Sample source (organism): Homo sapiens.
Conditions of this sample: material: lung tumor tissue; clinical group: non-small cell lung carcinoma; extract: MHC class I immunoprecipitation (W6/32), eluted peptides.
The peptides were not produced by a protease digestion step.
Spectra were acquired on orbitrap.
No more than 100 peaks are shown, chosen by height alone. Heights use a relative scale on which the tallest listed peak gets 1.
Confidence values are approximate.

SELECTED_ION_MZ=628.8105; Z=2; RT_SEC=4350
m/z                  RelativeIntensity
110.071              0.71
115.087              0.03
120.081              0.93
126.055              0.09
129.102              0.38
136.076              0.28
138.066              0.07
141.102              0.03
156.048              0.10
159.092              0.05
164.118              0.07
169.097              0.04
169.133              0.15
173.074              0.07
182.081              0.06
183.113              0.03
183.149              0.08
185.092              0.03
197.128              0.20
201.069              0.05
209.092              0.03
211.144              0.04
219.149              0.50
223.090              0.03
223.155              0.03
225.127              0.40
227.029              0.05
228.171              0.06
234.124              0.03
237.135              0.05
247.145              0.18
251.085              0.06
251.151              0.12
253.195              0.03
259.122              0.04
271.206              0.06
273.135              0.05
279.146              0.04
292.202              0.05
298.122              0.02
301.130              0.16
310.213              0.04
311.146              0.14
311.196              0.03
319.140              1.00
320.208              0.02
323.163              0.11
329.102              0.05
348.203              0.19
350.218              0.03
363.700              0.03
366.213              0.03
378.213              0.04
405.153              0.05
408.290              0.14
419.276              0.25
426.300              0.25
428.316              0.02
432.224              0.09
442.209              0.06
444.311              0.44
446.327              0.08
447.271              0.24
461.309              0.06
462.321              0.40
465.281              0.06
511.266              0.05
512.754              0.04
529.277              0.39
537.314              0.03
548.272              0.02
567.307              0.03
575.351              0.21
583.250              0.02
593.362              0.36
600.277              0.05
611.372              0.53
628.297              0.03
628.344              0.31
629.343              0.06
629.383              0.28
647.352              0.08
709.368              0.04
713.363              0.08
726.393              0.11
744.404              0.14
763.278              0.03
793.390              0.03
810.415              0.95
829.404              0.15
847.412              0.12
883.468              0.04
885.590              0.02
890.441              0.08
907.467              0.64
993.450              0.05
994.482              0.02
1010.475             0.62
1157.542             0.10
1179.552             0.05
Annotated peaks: y1 182.081 | y4 600.277 | y5 713.363 | y6 810.415 | y7 907.467 | y8 1010.475 | y9 1157.542 | b2 247.145 | y4-17 583.250 | y6-17 793.390 | y7-17 890.441 | y8-17 993.450 | a2 219.149 | int CPP 298.122 | int PLRFD 629.343 | int PPLRFD 726.393 | immonium F 120.081 | immonium Y 136.076
Match: VFCPPLRFDY [0.98]
Intensity explained: 32%; Cleavages seen: 7 of 9; Protein match: Rho GTPase-activating protein 4 (ARHGAP4, P98171); Measured neutral mass: 1255.606 Da; Stretches of unproven order: R7-D9